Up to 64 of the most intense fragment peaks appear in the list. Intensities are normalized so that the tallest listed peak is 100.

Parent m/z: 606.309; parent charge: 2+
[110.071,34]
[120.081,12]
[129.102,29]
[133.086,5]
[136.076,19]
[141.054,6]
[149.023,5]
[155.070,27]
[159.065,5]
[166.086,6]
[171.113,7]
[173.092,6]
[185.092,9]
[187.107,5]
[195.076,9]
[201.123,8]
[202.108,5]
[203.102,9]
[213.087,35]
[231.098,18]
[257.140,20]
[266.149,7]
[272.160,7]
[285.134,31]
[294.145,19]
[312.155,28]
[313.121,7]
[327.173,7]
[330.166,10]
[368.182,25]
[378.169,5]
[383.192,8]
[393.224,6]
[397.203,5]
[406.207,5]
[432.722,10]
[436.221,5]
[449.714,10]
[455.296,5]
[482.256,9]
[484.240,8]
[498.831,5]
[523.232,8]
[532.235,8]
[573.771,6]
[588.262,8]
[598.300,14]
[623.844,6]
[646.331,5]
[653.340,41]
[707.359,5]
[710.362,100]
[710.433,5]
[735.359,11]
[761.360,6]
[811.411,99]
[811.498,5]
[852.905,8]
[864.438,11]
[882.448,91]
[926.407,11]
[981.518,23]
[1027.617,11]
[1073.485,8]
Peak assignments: 166.09 y1 +F, 393.22 y3 +RA, 653.34 y5 +PY, 327.17 y5++, 710.36 y6 +G, 811.41 y7 +T, 406.21 y7++, 882.45 y8 +A, 981.52 y9 +V, 231.10 b2 +ET, 330.17 b3 +V, 397.20 y7-H2O++, 864.44 y8-H2O, 432.72 y8-H2O++, 482.26 y9-H2O++, 213.09 b2-H2O, 312.16 b3-H2O, 383.19 b4-H2O, 484.24 b5-H2O, 203.10 a2, 171.11 int(VA), 173.09 int(AT), 201.12 int(TV), 272.16 int(TVA), 120.08 Imm-F, 136.08 Imm-Y
Putative peptide: ETVATGPYRAF - confident
Mods: none
Elemental formula: C55H82N14O17
Theoretical neutral mass: 1210.5982 Da
Neutral mass: 1210.603 Da

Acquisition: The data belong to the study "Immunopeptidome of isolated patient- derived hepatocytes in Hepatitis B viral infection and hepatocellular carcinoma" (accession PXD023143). The sample under study is from Homo sapiens. The sample: extract: HLA-I bound peptides (immunoprecipitation). Data were acquired on peptides that had not been treated with a protease. Which instrument and fragmentation? Orbitrap Fusion Lumos and HCD.